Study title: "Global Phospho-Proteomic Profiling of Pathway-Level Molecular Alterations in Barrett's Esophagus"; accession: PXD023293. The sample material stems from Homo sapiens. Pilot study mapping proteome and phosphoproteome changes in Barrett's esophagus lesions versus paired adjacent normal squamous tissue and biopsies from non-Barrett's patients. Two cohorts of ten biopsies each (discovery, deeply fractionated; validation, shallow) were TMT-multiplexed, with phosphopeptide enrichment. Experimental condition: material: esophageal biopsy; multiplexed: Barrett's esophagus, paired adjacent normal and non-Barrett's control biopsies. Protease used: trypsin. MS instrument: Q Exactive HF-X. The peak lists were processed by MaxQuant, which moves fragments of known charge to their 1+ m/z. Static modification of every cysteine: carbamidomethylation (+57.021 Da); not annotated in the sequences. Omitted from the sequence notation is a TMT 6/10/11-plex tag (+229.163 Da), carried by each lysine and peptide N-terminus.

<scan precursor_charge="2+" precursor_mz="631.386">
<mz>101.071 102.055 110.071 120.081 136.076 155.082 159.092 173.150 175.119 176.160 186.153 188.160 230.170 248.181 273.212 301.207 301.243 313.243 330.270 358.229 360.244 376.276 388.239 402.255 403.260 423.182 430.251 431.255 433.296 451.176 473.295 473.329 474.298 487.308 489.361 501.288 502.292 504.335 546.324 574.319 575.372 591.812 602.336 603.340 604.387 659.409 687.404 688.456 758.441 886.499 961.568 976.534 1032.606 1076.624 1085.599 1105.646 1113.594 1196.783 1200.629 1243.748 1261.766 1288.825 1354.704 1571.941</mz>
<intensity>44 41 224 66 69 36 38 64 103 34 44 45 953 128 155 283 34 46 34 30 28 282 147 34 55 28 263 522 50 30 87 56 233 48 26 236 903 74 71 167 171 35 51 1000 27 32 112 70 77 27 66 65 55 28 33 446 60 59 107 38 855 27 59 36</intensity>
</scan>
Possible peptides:
* ASWIAQK (confidence 0.99)
Modifications: only the fixed ones
Molecular formula: C53[13C]8H98N12[15N]2O14
Matched intensity: 40%
Bond coverage: 6 of 6
Protein's organism: Homo sapiens
Measured neutral mass: 1260.757 Da
Peak annotations: 376.276 y1; 504.335 y2; 575.372 y3; 688.456 y4; 961.568 y6; 301.207 b1; 388.239 b2; 574.319 b3; 687.404 b4; 758.441 b5; 886.499 b6; 487.308 y2-NH3; 273.212 a1; 360.244 a2; 546.324 a3; 659.409 a4; 1261.766 precursor; 101.071 imm Q; 159.092 imm W; 230.170 whole tag